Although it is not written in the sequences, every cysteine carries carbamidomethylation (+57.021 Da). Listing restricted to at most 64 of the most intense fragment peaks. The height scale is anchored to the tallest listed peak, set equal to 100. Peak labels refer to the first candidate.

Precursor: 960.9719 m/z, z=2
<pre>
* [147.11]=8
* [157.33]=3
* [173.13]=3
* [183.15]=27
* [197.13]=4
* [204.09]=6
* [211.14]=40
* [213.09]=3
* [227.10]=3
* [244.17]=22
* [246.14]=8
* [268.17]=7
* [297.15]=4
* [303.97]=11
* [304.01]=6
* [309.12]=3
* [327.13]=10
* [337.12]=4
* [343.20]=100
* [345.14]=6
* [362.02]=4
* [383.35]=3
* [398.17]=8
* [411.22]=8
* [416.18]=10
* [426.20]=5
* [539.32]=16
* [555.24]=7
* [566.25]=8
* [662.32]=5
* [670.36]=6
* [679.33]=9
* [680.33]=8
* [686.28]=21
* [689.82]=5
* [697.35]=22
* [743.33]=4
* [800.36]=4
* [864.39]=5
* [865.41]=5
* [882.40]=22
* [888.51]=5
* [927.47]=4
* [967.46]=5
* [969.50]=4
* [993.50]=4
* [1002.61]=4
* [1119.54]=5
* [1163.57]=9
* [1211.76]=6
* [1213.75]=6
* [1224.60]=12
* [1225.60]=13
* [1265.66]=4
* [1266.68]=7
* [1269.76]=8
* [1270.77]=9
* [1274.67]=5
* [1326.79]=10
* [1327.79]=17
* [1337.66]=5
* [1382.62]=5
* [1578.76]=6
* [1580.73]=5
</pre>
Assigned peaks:
246.14	y3 +LGG
343.20	y4 +P
539.32	y6 +PV
670.36	y7 +M
1224.60	y12
1337.66	y13 +L
345.14	b3 +ESQ
416.18	b4 +A
697.35	b7 +PAL
993.50	b10 +PAQ
1382.62	b13 +EEM
1578.76	b15 +PV
327.13	b3-H2O
398.17	b4-H2O
566.25	b6-H2O
679.33	b7-H2O
680.33	b7-NH3
268.17	internal PLG
297.15	internal QAP
426.20	internal PAQE
555.24	internal PAQEE
1225.60	y12 M+1
Candidate peptides:
  ESQAPALPAQEEMPVPLGG (high, 99%)
Calculated monoisotopic mass: 1919.9299 Da | Bond coverage: 9 of 18 | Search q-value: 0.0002 | Species: Bos taurus | Order taken from the database: E1-Q3, P5-A6, P8-Q10, P14-V15, L17-G19

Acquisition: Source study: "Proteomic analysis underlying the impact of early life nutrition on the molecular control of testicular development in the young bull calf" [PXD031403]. This one is from Bos taurus. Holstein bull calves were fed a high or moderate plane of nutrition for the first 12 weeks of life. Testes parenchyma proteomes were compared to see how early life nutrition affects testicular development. The sample: material: testes parenchyma. The digest was prepared with trypsin. Spectra were acquired by HCD fragmentation; the instrument was Q Exactive.